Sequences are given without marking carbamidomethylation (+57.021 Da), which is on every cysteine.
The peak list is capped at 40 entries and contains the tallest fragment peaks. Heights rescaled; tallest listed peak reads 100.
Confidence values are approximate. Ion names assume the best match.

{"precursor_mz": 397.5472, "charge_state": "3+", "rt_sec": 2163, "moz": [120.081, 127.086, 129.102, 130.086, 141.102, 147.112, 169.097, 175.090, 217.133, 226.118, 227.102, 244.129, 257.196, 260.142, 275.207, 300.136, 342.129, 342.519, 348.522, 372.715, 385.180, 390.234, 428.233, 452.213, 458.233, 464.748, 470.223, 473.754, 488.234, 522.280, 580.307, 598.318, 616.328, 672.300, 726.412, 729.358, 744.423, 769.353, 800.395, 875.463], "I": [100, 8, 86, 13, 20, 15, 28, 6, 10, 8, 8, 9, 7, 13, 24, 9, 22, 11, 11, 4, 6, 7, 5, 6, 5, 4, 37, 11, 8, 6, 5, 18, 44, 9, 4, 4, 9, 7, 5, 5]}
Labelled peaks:
147.112  y1
275.207  y2
390.234  y3
260.142  y4^2+
616.328  y5
744.423  y6
372.715  y6^2+
875.463  y7
473.754  y8^2+
522.280  y9^2+
348.522  y9^3+
129.102  y1-H2O
130.086  y1-NH3
257.196  y2-H2O
598.318  y5-H2O
726.412  y6-H2O
464.748  y8-H2O^2+
217.133  a2
141.102  int PA-CO
169.097  int PA
227.102  int PE
244.129  int DK
300.136  int PAM
342.129  int PED
428.233  int PAMK
470.223  int KPED
120.081  F immonium
Proposed peptides: {"FPAMKPEDKK": "very likely"}
Formula: C54H87N13O15S | Calculated mass: 1189.6165 Da | Cleavages seen: 9 of 9 | Species: Homo sapiens | Neutral mass: 1189.620 Da | Order not fixed by the main ion series: none

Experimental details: Sample: Homo sapiens. Peptide fragmentation: HCD.